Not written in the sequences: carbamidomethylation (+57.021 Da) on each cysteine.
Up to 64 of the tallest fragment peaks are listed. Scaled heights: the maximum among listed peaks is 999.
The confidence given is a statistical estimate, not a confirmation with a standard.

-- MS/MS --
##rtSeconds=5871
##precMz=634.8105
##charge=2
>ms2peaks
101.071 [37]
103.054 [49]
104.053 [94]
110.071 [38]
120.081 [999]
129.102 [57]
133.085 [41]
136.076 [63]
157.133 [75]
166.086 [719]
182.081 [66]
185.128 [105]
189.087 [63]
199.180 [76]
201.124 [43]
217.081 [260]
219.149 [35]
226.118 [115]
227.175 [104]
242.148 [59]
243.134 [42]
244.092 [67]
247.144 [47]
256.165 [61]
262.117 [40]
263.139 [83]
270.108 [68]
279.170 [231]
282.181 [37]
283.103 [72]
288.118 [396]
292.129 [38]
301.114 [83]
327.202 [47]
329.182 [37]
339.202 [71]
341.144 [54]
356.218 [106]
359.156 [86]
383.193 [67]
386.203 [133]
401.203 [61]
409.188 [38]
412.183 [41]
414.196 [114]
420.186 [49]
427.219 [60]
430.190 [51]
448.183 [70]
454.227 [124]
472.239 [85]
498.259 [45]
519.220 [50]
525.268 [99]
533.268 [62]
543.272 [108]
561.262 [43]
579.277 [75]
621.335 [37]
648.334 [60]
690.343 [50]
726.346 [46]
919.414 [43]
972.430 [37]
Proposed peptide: SEALAAFGN(deam)GALF
ID confidence: highly likely
Elemental formula: C58H85N13O19
Calculated mass: 1267.6085 Da
Intensity explained: 62%
Bond coverage: 9 of 12
From protein: Pyruvate carboxylase, mitochondrial (PC, P11498)
Position in protein: 222-234
Ions assigned: 120.081 = Imm-F | 157.133 = internal-AL-CO | 166.086 = y1 | 185.128 = internal-AL | 189.087 = a2 | 217.081 = b2 | 242.148 = internal-GAL | 244.092 = internal-N(deam)GA | 256.165 = internal-ALA | 270.108 = b3-H2O | 279.170 = y2 | 288.118 = b3 | 301.114 = internal-GN(deam)GA | 327.202 = internal-ALAA | 383.193 = b4-H2O | 401.203 = b4 | 454.227 = b5-H2O | 472.239 = b5 | 525.268 = b6-H2O | 543.272 = b6 | 579.277 = y6 | 690.343 = b7 | 726.346 = y7 | 919.414 = b10

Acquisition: The specimen is from Homo sapiens. Digestion protease: chymotrypsin. The instrument in this experiment was Q Exactive Plus; ions were fragmented by HCD.